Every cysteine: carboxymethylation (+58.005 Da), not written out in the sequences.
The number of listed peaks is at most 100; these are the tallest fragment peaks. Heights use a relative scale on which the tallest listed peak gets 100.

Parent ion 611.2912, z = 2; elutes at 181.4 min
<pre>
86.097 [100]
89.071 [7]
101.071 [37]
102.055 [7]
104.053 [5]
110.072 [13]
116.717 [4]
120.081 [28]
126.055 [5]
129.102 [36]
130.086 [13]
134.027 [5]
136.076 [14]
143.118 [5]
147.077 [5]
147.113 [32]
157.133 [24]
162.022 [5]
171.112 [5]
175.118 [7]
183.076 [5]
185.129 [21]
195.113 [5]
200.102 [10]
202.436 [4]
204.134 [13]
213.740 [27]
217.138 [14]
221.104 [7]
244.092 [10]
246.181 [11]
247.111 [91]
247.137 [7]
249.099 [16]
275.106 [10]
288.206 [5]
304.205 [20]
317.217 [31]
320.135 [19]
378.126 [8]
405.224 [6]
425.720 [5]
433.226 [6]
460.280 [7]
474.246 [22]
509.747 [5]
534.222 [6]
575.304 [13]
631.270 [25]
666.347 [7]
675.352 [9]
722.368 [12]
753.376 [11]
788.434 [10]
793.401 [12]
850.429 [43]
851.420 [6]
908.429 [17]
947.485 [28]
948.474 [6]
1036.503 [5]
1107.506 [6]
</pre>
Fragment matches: 147.113 = y_1+ | 204.134 = y_2+ | 317.217 = y_3+ | 666.347 = y_6+ | 753.376 = y_7+ | 850.429 = y_8+ | 425.720 = y_8++ | 947.485 = y_9+ | 474.246 = y_9++ | 275.106 = b_2+ | 129.102 = y_1-H2O+ | 130.086 = y_1-NH3+ | 134.027 = a_1+ | 247.111 = a_2+ | 143.118 = int LG-CO | 171.112 = int LG | 195.113 = int PP | 534.222 = int PSYAD | 631.270 = int PPSYAD | 86.097 = Imm-L/I | 136.076 = Imm-Y
Possible identities:
#1 CIPPSYADLGK - confident
Modified residues: only the fixed ones
Formula: C54H84N12O18S
Theoretical neutral mass: 1220.5747 Da
Matched intensity: 53%
Cleavages seen: 7 of 10
Protein: Non-selective voltage-gated ion channel VDAC2 (VDAC2, U3BRF6)
Location: 13-23

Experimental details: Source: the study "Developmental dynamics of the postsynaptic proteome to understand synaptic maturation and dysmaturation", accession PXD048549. Species listed for the study: Callithrix jacchus and Mus musculus. Conditions of this sample: health: normal; time: adult; extract: postsynaptic density fraction. For digestion, trypsin was used. These are HCD spectra acquired on Q Exactive HF-X.